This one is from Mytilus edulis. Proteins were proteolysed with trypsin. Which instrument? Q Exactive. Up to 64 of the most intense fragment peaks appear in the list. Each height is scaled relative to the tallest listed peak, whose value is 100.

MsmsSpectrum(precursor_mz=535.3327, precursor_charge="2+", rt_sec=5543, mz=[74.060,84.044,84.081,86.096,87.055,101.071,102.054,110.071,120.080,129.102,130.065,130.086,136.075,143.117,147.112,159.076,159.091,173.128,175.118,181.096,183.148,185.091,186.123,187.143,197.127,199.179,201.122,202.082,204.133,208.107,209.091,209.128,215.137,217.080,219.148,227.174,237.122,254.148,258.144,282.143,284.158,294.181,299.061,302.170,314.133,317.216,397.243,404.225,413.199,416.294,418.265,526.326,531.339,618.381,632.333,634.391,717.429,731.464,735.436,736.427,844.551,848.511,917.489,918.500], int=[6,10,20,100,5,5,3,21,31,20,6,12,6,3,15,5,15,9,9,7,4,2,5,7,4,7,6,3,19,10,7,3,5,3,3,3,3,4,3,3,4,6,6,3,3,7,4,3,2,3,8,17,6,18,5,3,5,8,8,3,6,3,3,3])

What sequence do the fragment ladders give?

Converting the precursor at m/z 535.3327 (2+) to neutral mass gives 1068.651 Da.

From the C-terminus, the y series, with water plus one proton (19.018) as its origin:
y1 147.112: +128.094 = K
y2 204.133: +57.021 = G
y3 317.216: +113.083 = L/I
y4 418.265: +101.049 = T
y6 618.381: +200.116 = a gap that fits L/I + S, or T + V (order open)
y7 731.464: +113.083 = L/I
y8 844.551: +113.087 = L/I
Delta (MH+ - last y): 225.11 = a gap that fits P + Q (order open)

So far the sequence reads <gap 225.11>LL<gap 200.116>TLGK, with masses in place of the unread parts. I and L are not distinguished.

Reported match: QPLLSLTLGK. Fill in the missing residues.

- QP: calculated 225.111, observed 225.11
- SL: calculated 200.116, observed 200.116
Total: 1068.654 Da calculated, 1068.651 Da from the precursor.

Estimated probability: 99%
Peaks accounted for:
ion	m/z
imm T	74.06
imm Q-NH3	84.04
imm K-NH3	84.08
imm L/I	86.10
a1	101.07
y1-H2O	129.10
y1-NH3	130.09
y1	147.11
internal LS-CO	173.13
y2-H2O	186.12
internal LT-CO	187.14
internal LT-H2O	197.13
internal LL-CO	199.18
internal LS	201.12
y2	204.13
b2-H2O	208.11
b2-NH3	209.09
internal LT	215.14
internal LL	227.17
internal SLT-H2O	284.16
internal SLT	302.17
y3	317.22
y4	418.27
precursor-H2O++	526.33
y6	618.38
b6-H2O	634.39
y7	731.46
b7-H2O	735.44
b7-NH3	736.43
y8	844.55
b8-H2O	848.51